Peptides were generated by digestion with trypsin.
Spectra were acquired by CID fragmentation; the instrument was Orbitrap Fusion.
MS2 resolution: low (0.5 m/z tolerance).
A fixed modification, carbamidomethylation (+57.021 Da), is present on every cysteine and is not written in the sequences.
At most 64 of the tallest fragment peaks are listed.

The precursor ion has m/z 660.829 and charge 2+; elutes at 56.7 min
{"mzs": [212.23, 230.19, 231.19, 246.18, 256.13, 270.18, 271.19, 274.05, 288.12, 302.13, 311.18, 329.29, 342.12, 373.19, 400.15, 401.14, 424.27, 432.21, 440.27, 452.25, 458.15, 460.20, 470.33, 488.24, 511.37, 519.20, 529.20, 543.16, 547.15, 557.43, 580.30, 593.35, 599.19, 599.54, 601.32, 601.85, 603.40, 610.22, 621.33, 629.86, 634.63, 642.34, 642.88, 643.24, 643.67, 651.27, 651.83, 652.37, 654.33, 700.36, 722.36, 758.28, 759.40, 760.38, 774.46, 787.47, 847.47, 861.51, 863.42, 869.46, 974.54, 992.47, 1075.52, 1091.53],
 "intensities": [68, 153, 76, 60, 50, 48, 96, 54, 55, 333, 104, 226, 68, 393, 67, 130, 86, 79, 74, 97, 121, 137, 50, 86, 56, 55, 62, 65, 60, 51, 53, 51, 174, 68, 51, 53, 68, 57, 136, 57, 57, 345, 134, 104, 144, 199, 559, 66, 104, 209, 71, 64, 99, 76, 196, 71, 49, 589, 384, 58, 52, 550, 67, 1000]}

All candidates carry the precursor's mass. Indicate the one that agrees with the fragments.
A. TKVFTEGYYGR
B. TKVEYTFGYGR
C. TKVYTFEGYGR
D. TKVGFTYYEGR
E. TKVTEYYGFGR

Candidate B.

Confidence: high, 99%
Ion assignments:
  452.25 y4
  599.19 y5
  700.36 y6
  863.42 y7
  432.21 y7(2+)
  992.47 y8
  1091.53 y9
  230.19 b2
  329.29 b3
  458.15 b4
  621.33 b5
  722.36 b6
  869.46 b7
  974.54 y8-H2O
  212.23 b2-H2O
  311.18 b3-H2O
  440.27 b4-H2O
  603.40 b5-H2O
  593.35 a5
  651.83 precursor-H2O(2+)